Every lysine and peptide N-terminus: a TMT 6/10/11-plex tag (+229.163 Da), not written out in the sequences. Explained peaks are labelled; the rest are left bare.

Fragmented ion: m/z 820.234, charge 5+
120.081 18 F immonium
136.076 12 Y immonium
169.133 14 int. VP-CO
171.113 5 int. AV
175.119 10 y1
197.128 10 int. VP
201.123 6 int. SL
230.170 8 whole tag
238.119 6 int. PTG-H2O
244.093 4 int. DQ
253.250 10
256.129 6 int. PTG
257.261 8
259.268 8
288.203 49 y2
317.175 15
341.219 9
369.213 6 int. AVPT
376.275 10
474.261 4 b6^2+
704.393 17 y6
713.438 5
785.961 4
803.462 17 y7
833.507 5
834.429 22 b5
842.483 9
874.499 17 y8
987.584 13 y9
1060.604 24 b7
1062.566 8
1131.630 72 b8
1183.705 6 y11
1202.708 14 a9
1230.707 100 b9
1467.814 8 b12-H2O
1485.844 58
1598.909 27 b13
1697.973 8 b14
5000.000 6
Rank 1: FREGDIIAVPTGIVFWM(+15.99)YNDQDTPVIAVSLTDIR
Probability: 0.90
Alternatives: none found
Modified residues: oxidation on M17
Molecular formula: C184[13C]4H291N44[15N]O55S
Theoretical neutral mass: 4096.1182 Da
Share of listed intensity explained: 76%
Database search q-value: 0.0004
Measured neutral mass: 4096.134 Da
Stretches of unproven order: F1-D5, P10-I13, F15-T23, P24-V25, S29-D32

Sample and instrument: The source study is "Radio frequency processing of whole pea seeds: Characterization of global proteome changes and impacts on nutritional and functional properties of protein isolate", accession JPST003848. Sample: Lathyrus oleraceus subsp. oleraceus. Conditions of this sample: material: seed protein isolate. Digestion: trypsin. What were the spectra measured on? Q Exactive.